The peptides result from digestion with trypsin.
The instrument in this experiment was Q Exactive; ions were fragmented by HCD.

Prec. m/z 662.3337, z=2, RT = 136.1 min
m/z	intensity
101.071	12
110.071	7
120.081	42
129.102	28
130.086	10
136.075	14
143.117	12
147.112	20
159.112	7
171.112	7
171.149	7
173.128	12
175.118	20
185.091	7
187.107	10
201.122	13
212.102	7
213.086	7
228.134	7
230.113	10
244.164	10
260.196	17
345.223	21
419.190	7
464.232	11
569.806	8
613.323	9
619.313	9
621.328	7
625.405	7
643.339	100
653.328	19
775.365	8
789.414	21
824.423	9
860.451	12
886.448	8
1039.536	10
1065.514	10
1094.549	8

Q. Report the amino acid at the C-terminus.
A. K, lysine.

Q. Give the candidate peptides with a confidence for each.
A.
1. QTSFAGIEVM[Oxidation]PK: 99%

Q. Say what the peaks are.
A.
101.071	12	a1
110.071	7	n/a
120.081	42	imm F
129.102	28	y1-H2O
130.086	10	y1-NH3
136.075	14	n/a
143.117	12	n/a
147.112	20	y1
159.112	7	n/a
171.112	7	n/a
171.149	7	n/a
173.128	12	n/a
175.118	20	n/a
185.091	7	n/a
187.107	10	n/a
201.122	13	n/a
212.102	7	b2-H2O
213.086	7	b2-NH3
228.134	7	n/a
230.113	10	b2
244.164	10	y2
260.196	17	n/a
345.223	21	n/a
419.190	7	n/a
464.232	11	n/a
569.806	8	n/a
613.323	9	n/a
619.313	9	y5
621.328	7	n/a
625.405	7	n/a
643.339	100	n/a
653.328	19	p-H2O++
775.365	8	n/a
789.414	21	y7
824.423	9	n/a
860.451	12	y8
886.448	8	n/a
1039.536	10	n/a
1065.514	10	n/a
1094.549	8	y10

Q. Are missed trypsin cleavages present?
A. No missed sites.